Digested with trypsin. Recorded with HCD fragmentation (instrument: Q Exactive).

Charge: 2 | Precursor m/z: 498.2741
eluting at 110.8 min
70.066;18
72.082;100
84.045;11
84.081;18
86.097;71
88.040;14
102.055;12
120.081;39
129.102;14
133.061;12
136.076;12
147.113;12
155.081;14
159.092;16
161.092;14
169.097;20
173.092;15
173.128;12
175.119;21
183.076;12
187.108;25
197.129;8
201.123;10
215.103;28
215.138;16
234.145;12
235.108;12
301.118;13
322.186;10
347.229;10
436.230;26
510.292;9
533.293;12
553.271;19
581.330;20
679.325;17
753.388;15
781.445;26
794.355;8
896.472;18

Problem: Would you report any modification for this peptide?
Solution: No modification to report.

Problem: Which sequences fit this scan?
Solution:
* VDSLAYLSK	0.99

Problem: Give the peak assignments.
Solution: y1 147.113; y2 234.145; y3 347.229; y4 510.292; y5 581.330; y7 781.445; y8 896.472; b2 215.103; y1-18 129.102; a2 187.108; int SL-28 173.128; int SL 201.123; int AY 235.108; immonium V 72.082; immonium K-17 84.081; immonium L/I 86.097; immonium D 88.040; immonium Y 136.076

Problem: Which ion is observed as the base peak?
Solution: The peak at m/z 72.082 is immonium V: the immonium ion of valine.

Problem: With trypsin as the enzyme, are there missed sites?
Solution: None.

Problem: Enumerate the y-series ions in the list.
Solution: y1, y2, y3, y4, y5, y7 and y8.